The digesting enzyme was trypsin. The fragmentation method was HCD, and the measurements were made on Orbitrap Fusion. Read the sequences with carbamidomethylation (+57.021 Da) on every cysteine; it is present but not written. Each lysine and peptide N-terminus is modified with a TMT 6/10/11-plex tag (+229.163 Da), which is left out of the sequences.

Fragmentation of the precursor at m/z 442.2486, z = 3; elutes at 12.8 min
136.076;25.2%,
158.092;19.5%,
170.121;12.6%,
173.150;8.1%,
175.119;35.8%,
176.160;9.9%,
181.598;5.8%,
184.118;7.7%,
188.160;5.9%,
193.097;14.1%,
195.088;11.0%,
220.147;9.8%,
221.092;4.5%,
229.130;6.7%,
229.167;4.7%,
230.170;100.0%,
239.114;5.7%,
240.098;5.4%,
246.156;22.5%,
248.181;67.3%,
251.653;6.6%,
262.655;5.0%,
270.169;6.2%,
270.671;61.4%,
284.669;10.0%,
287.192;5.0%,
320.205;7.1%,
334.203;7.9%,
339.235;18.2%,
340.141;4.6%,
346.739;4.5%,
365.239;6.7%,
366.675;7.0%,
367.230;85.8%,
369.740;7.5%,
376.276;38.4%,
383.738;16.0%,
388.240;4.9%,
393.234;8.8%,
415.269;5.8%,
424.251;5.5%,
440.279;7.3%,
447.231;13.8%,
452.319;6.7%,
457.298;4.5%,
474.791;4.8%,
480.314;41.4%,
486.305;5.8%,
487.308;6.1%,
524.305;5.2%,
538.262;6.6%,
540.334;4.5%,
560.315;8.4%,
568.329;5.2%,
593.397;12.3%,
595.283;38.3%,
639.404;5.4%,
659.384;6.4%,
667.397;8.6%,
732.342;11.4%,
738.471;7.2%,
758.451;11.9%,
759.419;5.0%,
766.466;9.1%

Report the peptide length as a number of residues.
Peptide length = 9 residues.

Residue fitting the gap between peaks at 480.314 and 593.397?
Difference 113.083, in line with leucine or isoleucine (L/I) (residue mass 113.084).

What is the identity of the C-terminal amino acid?
Residue: arginine (R).

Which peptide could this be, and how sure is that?
HLLHGYEAR [0.99]

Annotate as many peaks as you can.
y1 +R at 175.119; y2 +A at 246.156; y4 +YE at 538.262; y5 +G at 595.283; y6 +H at 732.342; y6 2+ at 366.675; b1 +H at 367.230; b1 2+ at 184.118; b2 +L at 480.314; b3 +L at 593.397; y1-NH3 at 158.092; y2-NH3 at 229.130; a1 at 339.235; a2 at 452.319; Y immonium at 136.076; cleaved tag at 230.170

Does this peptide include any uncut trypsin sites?
No missed cleavages.

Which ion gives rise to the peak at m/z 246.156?
What appears at m/z 246.156 is y2, namely the last 2 residues (AR), charge 1+.

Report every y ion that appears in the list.
y1, y2, y4, y5 and y6.